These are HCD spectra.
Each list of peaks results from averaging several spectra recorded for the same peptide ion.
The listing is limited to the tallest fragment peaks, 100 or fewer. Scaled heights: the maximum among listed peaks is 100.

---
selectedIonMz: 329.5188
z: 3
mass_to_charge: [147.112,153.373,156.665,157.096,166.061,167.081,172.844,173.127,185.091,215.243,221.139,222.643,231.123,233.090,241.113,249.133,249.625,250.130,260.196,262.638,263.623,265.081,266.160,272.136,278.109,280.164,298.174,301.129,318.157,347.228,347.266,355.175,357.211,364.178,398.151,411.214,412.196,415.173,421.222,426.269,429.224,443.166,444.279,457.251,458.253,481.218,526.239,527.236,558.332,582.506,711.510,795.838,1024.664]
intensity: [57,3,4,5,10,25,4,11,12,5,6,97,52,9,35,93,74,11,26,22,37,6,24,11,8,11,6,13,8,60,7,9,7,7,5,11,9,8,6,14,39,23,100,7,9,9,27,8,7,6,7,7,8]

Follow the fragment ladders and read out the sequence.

Neutral precursor mass: 985.535 Da, from m/z 329.5188 at charge 3+.

Starting from water plus a proton (19.018), the y series reads from the C-terminus:
y1 147.112: +128.094 = K
y2 260.196: +113.084 = L/I
y3 347.228: +87.032 = S
y4 444.279: +97.051 = P
What remains between the final y ion and the whole peptide (MH+)? 542.26 = a gap (residues unknown)

Here is the b series, read from the N-terminus and starting from a proton (1.007):
b2 266.160: +265.153 = a gap that fits H + K (order open)
b3 429.224: +163.064 = Y

Given the precursor mass, the b ion at 429.224 and the y ion at 444.279 break bonds that are 114.05 apart: N

Sequence with mass gaps: [gap 265.153]YNPSLK. L is written for L/I.

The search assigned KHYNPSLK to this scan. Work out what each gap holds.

265.153 Da is KH, whose residues add up to 265.154.
Peptide mass: 985.535 Da (calculated).

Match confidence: 99%
Explained peaks: {"147.112": "y1+", "260.196": "y2+", "347.228": "y3+", "444.279": "y4+", "222.643": "y4++", "266.160": "b2+", "429.224": "b3+", "272.136": "b4++", "364.178": "b6++", "426.269": "y4-H2O+", "249.133": "b2-NH3+", "411.214": "b3-H2O+", "412.196": "b3-NH3+", "526.239": "b4-NH3+", "263.623": "b4-NH3++", "355.175": "b6-H2O++", "157.096": "int. PS-CO", "167.081": "int. PS-H2O", "185.091": "int. PS", "278.109": "int. YN", "280.164": "int. PSL-H2O", "298.174": "int. PSL", "301.129": "int. HY", "415.173": "int. HYN", "527.236": "b4-NH3+ isotope"}